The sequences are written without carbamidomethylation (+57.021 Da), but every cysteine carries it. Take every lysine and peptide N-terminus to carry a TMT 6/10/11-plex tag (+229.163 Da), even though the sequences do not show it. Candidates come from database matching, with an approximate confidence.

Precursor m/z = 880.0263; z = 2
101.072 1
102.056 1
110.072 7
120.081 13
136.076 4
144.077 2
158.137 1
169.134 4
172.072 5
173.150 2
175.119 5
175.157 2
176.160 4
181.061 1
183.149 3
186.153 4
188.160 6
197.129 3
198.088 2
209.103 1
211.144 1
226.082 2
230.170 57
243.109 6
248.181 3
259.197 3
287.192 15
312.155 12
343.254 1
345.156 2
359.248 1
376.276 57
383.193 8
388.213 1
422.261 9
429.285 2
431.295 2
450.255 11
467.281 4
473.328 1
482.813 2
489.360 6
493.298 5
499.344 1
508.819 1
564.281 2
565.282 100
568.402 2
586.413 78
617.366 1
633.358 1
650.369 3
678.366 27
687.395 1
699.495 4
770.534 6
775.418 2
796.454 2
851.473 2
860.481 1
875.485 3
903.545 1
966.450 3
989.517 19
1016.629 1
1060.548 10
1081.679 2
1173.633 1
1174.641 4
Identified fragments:
ion	m/z
b3	565.282
y3	586.413
y1	376.276
tag ion	230.170
b4	678.366
b7	989.517
b1	287.192
internal PVD	312.155
b2	450.255
b8	1060.548
a2	422.261
internal PVDA	383.193
y5	770.534
y2	489.360
Y immonium	136.076
internal PV-CO	169.134
y4	699.495
a4	650.369
a1	259.197
internal LP-CO	183.149
internal PV	197.129
y3-H2O	568.402
y8	1081.679
b5	775.418
b9	1173.633
y1-NH3	359.248
internal LP	211.144
Likeliest peptide: GYDLPVDAIPIK [confident, 99%]
Molecular formula: C77[13C]8H137N15[15N]2O22
Precursor error: +2.7 ppm
Explained intensity: 80%
Bond coverage: 10 of 11
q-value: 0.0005
Protein match: Nebulin (Neb, A0A571BF58)
Position in protein: 2521-2532
Protein's organism: Mus musculus
Precursor neutral mass: 1758.038 Da
Order taken from the database: V6-D7

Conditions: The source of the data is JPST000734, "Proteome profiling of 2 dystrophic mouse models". Origin (species): Mus musculus. The peptides come from proteins digested with trypsin. MS instrument: Q Exactive | fragmentation: HCD.